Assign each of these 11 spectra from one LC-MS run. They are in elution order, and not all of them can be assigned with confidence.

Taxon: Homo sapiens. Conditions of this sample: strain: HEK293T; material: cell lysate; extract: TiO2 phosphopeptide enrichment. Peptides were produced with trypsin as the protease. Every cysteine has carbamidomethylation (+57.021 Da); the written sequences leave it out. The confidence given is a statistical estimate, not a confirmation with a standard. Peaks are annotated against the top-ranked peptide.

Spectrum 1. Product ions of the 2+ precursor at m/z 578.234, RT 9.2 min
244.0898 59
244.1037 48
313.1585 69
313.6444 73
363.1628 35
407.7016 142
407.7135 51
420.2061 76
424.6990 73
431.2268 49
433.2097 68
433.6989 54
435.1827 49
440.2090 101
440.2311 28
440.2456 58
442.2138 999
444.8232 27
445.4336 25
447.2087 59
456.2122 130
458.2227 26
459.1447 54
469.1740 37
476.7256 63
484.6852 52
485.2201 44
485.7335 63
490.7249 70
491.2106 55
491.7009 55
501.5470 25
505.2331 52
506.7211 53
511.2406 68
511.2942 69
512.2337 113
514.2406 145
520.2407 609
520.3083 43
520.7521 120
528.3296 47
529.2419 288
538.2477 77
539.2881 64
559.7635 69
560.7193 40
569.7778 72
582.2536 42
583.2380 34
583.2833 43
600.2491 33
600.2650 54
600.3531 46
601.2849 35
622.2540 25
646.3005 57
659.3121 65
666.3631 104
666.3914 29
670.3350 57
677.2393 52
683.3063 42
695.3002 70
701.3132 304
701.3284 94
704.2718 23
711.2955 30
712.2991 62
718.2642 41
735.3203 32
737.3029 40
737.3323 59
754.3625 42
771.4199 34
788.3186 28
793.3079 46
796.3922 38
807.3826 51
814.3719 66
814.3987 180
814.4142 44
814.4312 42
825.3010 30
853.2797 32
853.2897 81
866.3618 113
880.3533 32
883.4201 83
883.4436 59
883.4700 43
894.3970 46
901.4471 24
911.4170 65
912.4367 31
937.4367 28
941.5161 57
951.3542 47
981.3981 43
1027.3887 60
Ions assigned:
m/z 440.2311: y3
m/z 600.2650: y4
m/z 701.3132: y5
m/z 814.3987: y6
m/z 407.7016: y6++
m/z 981.3981: y7
m/z 853.2897: b7
m/z 582.2536: y4-H2O
m/z 583.2380: y4-NH3
m/z 683.3063: y5-H2O
m/z 796.3922: y6-H2O
m/z 883.4201: y7-H3PO4
m/z 442.2138: y7-H3PO4++
m/z 485.7335: y8-H3PO4++
m/z 244.0898: b3-H3PO4
m/z 458.2227: b5-H3PO4
m/z 529.2419: p-H3PO4++
Possible sequences:
- SSS[+79.9663]LTCHQR (confidence 99%)

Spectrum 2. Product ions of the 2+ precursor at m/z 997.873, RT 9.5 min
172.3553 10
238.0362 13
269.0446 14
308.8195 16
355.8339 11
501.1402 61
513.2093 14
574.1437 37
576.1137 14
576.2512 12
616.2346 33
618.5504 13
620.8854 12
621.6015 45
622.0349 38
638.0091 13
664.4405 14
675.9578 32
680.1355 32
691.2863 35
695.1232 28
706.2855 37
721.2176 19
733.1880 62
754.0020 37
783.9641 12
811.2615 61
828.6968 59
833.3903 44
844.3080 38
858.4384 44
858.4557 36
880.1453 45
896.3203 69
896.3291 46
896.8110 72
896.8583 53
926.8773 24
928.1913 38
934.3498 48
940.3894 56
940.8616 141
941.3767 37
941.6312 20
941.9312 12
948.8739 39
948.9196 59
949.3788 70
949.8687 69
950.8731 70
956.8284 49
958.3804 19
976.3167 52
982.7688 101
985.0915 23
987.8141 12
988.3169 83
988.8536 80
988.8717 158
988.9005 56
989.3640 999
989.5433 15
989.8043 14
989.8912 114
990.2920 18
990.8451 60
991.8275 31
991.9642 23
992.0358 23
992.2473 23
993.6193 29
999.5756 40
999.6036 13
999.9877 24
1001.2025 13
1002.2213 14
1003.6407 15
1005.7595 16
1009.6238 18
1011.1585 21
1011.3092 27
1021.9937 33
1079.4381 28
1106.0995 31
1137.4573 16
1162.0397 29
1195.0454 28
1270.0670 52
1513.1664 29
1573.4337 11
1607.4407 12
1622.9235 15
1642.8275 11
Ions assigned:
m/z 576.2512: y5
m/z 691.2863: y6
m/z 616.2346: b6
m/z 1137.4573: b10
m/z 896.3203: b15++
m/z 948.8739: p-H3PO4++
m/z 988.8717: p-H2O++
m/z 989.3640: p-NH3++
m/z 949.3788: p-H3PO4++ M+1
Possible sequences:
- QNGSNDSDRYS[+79.9663]DNEEGK (confidence 40%)
- QNGSNDS[+79.9663]DRYSDNEEGK (confidence 40%)
- QNGSNDSDRY[+79.9663]SDNEEGK (confidence 5%)
The site of the modification is ambiguous.

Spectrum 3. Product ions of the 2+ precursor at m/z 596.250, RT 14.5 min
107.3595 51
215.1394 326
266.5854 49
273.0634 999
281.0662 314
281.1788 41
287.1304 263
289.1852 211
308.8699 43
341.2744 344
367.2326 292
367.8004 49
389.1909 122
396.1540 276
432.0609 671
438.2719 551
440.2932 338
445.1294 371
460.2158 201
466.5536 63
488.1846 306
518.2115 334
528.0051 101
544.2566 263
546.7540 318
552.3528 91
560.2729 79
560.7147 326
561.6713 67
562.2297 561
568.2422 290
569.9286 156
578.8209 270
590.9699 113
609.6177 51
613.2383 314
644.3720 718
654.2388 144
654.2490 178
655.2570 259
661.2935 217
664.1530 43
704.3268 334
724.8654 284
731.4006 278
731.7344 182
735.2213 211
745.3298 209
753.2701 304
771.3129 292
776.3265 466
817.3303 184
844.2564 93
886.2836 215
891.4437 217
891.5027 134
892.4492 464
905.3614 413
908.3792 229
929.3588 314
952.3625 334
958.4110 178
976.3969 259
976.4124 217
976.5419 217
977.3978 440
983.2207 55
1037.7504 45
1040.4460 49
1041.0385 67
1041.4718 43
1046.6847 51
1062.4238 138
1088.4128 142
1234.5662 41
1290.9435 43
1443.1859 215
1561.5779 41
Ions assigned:
m/z 562.2297: y4
m/z 661.2935: y5
m/z 776.3265: y6
m/z 905.3614: y7
m/z 976.3969: y8
m/z 287.1304: b3
m/z 613.2383: b6-NH3
Possible sequences:
- SQAEDVATY[+79.9663]K (confidence 90%)

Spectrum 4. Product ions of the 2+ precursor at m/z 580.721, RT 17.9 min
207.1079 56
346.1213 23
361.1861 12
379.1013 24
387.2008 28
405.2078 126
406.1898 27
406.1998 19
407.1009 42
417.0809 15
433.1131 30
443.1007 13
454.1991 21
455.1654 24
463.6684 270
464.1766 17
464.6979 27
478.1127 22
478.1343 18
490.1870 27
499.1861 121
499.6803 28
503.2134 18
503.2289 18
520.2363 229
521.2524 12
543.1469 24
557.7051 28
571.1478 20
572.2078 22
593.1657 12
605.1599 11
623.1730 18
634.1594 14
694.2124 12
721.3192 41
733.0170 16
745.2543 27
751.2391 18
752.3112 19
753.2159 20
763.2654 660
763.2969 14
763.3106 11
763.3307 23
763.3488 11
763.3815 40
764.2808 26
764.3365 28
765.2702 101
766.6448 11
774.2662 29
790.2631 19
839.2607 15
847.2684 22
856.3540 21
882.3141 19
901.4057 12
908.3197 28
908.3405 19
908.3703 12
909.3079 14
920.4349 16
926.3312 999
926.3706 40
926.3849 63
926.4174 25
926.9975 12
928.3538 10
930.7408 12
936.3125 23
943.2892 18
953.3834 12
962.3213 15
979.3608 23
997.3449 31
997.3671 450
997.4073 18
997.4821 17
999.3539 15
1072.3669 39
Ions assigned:
m/z 405.2078: y3
m/z 520.2363: y4
m/z 763.2654: y5
m/z 926.3312: y6
m/z 463.6684: y6++
m/z 997.3671: y7
m/z 499.1861: y7++
m/z 387.2008: y3-H2O
m/z 503.2134: y4-NH3
m/z 745.2543: y5-H2O
m/z 908.3197: y6-H2O
m/z 909.3079: y6-NH3
m/z 979.3608: y7-H2O
m/z 490.1870: y7-H2O++
m/z 839.2607: b6-H2O
m/z 572.2078: p-NH3++
m/z 407.1009: int YY[+79.9663]
m/z 478.1343: int AYY[+79.9663]
m/z 593.1657: int AYY[+79.9663]D
m/z 623.1730: int YY[+79.9663]DT
Possible sequences:
- YAYY[+79.9663]DTER (confidence 99%)

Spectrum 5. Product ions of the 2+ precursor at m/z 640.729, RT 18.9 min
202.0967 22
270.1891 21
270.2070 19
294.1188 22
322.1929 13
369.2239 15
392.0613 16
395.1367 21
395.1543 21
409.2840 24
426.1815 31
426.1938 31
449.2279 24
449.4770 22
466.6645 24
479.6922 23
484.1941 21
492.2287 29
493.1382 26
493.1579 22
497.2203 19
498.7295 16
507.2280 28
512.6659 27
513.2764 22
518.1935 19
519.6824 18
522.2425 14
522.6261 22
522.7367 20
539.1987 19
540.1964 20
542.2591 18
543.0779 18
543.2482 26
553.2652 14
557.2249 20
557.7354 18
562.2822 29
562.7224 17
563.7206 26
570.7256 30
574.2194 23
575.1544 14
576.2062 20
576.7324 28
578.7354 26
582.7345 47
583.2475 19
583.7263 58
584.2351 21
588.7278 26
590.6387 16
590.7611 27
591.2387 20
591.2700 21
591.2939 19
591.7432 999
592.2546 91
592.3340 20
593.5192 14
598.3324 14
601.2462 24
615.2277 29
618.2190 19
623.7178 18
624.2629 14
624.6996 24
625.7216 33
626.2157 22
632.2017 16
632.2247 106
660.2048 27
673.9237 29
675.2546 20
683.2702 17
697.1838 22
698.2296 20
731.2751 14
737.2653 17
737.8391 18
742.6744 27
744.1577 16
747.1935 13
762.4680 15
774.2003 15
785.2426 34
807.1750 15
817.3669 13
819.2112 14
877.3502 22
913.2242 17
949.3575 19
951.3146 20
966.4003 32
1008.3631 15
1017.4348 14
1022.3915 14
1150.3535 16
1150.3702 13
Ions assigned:
m/z 592.2546: y4
m/z 966.4003: y7
m/z 575.1544: b4
m/z 949.3575: y7-NH3
m/z 1008.3631: b8-H3PO4
m/z 591.7432: p-H3PO4++
m/z 632.2247: p-NH3++
Possible sequences:
- Y[+79.9663]AMENHS[+79.9663]LR (confidence 90%)

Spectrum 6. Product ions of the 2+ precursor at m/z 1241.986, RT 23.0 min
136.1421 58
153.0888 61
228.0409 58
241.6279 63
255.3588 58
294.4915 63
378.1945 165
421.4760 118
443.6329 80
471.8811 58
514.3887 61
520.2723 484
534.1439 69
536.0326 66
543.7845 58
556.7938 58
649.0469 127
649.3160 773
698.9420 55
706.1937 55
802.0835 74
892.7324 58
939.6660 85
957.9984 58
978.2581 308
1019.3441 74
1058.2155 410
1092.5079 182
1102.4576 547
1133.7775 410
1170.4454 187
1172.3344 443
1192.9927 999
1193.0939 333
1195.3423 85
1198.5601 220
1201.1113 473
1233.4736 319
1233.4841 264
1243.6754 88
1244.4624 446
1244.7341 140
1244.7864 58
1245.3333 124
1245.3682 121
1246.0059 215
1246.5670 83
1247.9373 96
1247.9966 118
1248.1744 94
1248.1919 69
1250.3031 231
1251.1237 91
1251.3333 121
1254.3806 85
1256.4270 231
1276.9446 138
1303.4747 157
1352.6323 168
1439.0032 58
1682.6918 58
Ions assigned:
m/z 378.1945: y4
m/z 520.2723: y6
m/z 649.3160: y7
m/z 1092.5079: y11
m/z 1192.9927: p-H3PO4++
m/z 1233.4736: p-NH3++
Possible sequences:
- S[+79.9663]KFDSDEEEEDTENVEAASSGK (confidence 55%)

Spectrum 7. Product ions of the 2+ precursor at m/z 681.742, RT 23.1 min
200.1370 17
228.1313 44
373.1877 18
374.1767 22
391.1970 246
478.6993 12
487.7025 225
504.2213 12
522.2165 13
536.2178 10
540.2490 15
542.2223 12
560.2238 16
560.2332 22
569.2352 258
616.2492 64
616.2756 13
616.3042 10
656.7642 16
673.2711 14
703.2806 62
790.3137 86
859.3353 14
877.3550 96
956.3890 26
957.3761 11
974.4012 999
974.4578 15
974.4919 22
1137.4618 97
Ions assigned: nothing assigned
Possible sequences:
- TQY[+79.9663]HMGY[+79.9663]FR (confidence 45%)
- T[+79.9663]QY[+79.9663]HMGYFR (confidence 10%)
The site of the modification is ambiguous.

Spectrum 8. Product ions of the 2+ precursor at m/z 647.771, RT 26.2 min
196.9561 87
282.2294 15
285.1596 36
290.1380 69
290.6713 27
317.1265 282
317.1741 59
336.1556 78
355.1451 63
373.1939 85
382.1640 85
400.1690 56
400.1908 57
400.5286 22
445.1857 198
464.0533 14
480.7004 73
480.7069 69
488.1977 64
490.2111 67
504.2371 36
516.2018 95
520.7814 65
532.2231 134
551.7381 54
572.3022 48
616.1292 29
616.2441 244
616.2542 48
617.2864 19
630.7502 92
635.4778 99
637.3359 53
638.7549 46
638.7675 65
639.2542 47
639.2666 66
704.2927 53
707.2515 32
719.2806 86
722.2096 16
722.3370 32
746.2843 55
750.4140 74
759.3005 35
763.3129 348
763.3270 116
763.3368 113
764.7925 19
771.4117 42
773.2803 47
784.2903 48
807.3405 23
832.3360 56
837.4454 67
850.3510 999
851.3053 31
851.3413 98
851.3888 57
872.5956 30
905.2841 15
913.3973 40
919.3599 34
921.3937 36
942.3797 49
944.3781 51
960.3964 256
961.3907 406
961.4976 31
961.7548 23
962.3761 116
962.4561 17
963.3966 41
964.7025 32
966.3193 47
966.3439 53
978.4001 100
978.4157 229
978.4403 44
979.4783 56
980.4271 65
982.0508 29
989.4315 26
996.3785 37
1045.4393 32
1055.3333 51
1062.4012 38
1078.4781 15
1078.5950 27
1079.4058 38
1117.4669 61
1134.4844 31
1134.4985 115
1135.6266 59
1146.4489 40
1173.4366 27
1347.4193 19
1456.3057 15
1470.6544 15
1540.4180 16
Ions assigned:
m/z 616.2441: y4
m/z 763.3129: y5
m/z 382.1640: y5++
m/z 850.3510: y6
m/z 978.4157: y7
m/z 1134.4985: y9
m/z 317.1265: b3
m/z 445.1857: b4
m/z 532.2231: b5
m/z 746.2843: y5-NH3
m/z 832.3360: y6-H2O
m/z 960.3964: y7-H2O
m/z 961.3907: y7-NH3
m/z 480.7004: y7-H2O++
m/z 1117.4669: y9-NH3
m/z 905.2841: b7-NH3
m/z 638.7675: p-H2O++
m/z 639.2542: p-NH3++
m/z 639.2666: p-H2O++ M+1
Possible sequences:
- CGVQSFY[+79.9663]TPR (confidence 99%)

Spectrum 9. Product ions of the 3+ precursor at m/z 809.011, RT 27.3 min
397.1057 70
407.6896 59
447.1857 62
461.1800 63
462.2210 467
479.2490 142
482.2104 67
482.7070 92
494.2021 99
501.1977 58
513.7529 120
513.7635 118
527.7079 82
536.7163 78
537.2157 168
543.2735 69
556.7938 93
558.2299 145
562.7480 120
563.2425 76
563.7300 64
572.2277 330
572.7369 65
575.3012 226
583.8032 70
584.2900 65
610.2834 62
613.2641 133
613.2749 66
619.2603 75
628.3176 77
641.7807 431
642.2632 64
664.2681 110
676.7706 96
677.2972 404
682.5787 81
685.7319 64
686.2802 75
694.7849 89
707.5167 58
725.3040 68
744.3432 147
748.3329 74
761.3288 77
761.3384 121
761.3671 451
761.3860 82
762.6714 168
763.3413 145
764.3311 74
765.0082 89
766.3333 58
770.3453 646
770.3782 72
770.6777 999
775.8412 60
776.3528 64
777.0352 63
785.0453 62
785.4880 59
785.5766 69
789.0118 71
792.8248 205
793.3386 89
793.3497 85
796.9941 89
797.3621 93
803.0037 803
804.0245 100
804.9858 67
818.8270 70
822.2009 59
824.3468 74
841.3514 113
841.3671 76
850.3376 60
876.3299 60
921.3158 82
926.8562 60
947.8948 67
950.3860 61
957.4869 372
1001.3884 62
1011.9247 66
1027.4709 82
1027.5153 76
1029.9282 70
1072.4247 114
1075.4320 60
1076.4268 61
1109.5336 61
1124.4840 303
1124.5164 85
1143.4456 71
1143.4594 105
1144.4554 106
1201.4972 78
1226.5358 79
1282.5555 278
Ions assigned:
m/z 462.2210: y4
m/z 575.3012: y5
m/z 761.3671: y7
m/z 957.4869: y9
m/z 479.2490: y9++
m/z 1124.4840: y10
m/z 562.7480: y10++
m/z 613.2749: y11++
m/z 1282.5555: y12
m/z 641.7807: y12++
m/z 677.2972: y13++
m/z 792.8248: y15++
m/z 841.3514: b7
m/z 1001.3884: b8
m/z 501.1977: b8++
m/z 1072.4247: b9
m/z 536.7163: b9++
m/z 1143.4594: b10
m/z 572.2277: b10++
m/z 1075.4320: b20++
m/z 744.3432: y7-NH3
m/z 513.7635: y10-H3PO4++
m/z 628.3176: y13-H3PO4++
m/z 527.7079: b9-H2O++
m/z 642.2632: b12-H2O++
m/z 776.3528: p-H3PO4+++
m/z 803.0037: p-H2O+++
m/z 1144.4554: b10 M+1
Possible sequences:
- EMEHNTVCAAGTS[+79.9663]PVGEIGEEK (confidence 98%)

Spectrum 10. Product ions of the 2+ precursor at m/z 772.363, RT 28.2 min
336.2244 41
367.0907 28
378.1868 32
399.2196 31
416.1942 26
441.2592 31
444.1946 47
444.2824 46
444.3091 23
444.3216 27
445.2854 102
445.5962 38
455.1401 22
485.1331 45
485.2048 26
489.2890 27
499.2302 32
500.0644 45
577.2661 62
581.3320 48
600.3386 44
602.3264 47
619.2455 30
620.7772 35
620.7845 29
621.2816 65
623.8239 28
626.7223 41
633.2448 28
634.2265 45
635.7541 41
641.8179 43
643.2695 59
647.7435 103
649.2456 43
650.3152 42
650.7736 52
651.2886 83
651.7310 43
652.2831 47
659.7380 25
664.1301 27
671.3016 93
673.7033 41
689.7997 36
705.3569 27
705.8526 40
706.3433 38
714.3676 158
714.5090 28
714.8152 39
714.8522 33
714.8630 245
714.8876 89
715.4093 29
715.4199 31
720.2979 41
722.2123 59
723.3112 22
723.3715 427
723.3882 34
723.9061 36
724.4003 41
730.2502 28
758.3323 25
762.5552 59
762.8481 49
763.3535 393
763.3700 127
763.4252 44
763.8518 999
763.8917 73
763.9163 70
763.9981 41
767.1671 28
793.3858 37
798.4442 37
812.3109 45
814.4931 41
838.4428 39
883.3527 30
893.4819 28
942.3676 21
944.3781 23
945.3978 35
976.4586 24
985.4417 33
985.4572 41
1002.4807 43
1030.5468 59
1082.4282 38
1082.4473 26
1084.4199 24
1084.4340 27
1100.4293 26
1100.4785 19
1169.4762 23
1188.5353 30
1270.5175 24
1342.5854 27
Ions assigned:
m/z 444.2824: y4
m/z 715.4093: y6
m/z 814.4931: y7
m/z 1030.5468: y9
m/z 730.2502: b6
m/z 1100.4293: b9
m/z 623.8239: y11-H3PO4++
m/z 416.1942: b4-H3PO4
m/z 1002.4807: b9-H3PO4
m/z 1082.4282: b9-H2O
m/z 650.3152: b12-H3PO4++
m/z 723.3715: p-H3PO4++
m/z 763.3535: p-H2O++
m/z 763.8518: p-NH3++
Possible sequences:
- QAS[+79.9663]FTDVRDPSLK (confidence 95%)

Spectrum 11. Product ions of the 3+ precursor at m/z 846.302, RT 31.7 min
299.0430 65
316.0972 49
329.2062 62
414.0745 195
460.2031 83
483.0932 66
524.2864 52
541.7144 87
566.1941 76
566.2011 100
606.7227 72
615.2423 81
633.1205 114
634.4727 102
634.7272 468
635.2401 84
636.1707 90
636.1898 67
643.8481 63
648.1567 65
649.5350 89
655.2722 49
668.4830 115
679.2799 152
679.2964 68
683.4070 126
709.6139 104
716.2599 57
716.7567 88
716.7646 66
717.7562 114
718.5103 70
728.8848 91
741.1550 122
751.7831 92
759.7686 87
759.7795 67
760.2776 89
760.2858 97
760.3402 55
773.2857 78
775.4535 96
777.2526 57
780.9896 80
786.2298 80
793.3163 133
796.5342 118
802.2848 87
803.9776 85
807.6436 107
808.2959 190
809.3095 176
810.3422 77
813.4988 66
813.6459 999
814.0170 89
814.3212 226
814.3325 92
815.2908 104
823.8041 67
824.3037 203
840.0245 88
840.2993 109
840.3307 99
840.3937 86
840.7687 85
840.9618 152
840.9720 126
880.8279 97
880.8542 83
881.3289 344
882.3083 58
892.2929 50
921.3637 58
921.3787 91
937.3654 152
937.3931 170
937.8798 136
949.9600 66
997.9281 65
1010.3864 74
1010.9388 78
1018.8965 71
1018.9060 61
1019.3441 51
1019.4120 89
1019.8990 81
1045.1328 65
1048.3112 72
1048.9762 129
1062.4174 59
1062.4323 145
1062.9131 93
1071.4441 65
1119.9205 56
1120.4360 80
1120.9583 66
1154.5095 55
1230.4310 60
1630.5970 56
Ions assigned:
m/z 716.2599: y14++
m/z 759.7795: y15++
m/z 823.8041: y16++
m/z 880.8279: y17++
m/z 937.3654: y18++
m/z 1018.8965: y19++
m/z 1062.4174: y20++
m/z 1119.9205: y21++
m/z 299.0430: b2
m/z 414.0745: b3
m/z 777.2526: b6
m/z 1019.3441: b8
m/z 815.2908: y16-NH3++
m/z 1010.3864: y19-NH3++
m/z 316.0972: b3-H3PO4
m/z 483.0932: b4-H2O
m/z 566.1941: b5-H3PO4
m/z 679.2799: b6-H3PO4
m/z 793.3163: b7-H3PO4
m/z 921.3787: b8-H3PO4
m/z 813.6459: p-H3PO4+++
m/z 840.2993: p-H2O+++
m/z 716.7567: y14++ M+1
m/z 716.7646: y14++ M+1
m/z 760.2776: y15++ M+1
m/z 760.2858: y15++ M+1
m/z 1062.9131: y20++ M+1
Possible sequences:
- S[+79.9663]MDSYLNQSY[+79.9663]GMDNHSGGGGGSR (confidence 80%)
- S[+79.9663]MDSYLNQSYGMDNHS[+79.9663]GGGGGSR (confidence 5%)
The site of the modification is ambiguous.